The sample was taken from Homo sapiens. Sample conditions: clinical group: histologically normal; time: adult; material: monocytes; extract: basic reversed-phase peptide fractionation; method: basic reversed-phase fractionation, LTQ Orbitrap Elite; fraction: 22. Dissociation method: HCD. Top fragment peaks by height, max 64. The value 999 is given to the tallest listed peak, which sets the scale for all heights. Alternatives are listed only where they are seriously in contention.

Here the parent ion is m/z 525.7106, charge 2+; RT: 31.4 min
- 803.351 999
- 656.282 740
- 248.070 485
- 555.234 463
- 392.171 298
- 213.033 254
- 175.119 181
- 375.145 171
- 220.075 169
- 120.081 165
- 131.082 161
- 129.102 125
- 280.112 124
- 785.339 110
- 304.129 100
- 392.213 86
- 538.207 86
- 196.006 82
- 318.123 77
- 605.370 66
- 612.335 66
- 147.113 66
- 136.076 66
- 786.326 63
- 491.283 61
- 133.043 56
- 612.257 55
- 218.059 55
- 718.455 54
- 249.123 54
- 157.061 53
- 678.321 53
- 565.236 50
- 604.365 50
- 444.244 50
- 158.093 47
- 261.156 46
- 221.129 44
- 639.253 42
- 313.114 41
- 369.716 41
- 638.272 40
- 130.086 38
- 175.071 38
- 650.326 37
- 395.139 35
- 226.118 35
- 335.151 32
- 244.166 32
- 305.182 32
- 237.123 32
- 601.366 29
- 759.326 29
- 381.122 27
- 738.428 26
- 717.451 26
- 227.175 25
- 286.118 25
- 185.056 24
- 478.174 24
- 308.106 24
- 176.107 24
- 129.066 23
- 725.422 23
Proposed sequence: SC(+57.02)FTYGC(+57.02)R
Match probability: 99%
Mods: carbamidomethylation on C2 and carbamidomethylation on C7; Elemental formula: C43H63N13O14S2; Calculated monoisotopic mass: 1049.4059 Da; Precursor mass error: +0.7 ppm; Bonds covered: 6 of 7; Protein: Long-chain-fatty-acid--CoA ligase 4 (ACSL4, O60488); Precursor neutral mass: 1049.407 Da
Annotated peaks: 175.119 y1 | 335.151 y2 | 392.171 y3 | 555.234 y4 | 656.282 y5 | 803.351 y6 | 248.070 b2 | 395.139 b3 | 158.093 y1-17 | 318.123 y2-17 | 375.145 y3-17 | 538.207 y4-17 | 638.272 y5-18 | 639.253 y5-17 | 785.339 y6-18 | 786.326 y6-17 | 478.174 b4-18 | 220.075 a2 | 218.059 internal GC(+57.02) | 221.129 internal FT-28 | 249.123 internal FT | 280.112 internal C(+57.02)F-28 | 308.106 internal C(+57.02)F | 381.122 internal YGC(+57.02) | 120.081 imm. F | 133.043 imm. C(cam) | 136.076 imm. Y